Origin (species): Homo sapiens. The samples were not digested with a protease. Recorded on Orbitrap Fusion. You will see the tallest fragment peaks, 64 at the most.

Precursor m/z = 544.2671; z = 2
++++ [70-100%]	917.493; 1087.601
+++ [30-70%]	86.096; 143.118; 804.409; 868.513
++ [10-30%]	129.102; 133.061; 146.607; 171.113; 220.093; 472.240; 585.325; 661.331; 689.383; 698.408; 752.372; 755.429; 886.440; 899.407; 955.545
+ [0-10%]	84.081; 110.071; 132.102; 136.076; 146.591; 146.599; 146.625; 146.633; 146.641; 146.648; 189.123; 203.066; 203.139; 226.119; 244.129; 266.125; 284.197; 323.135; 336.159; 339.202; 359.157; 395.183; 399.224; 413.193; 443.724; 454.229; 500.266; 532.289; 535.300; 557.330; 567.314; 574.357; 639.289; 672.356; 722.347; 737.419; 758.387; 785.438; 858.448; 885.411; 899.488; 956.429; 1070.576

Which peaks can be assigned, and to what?
y1+ +I at 132.102, y2+ +G at 189.123, y3+ +M(+15.99) at 336.159, b2+ +HQ at 266.125, b3+ +F at 413.193, b5+ +PE at 639.289, b6+ +I at 752.372, b7+ +M(+15.99) at 899.407, b8+ +G at 956.429, y2-H2O+ at 171.113, b3-H2O+ at 395.183, immonium L/I at 86.096, immonium H at 110.071

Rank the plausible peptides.
HQFPEIM(+15.99)GI [99%]
Another precursor seems to contribute: RLFDEPQLA/2 at m/z 544.79, with y2+ at 203.139, b4+ at 532.289, b5+ at 661.331, b6+ at 758.387, b7+ at 886.440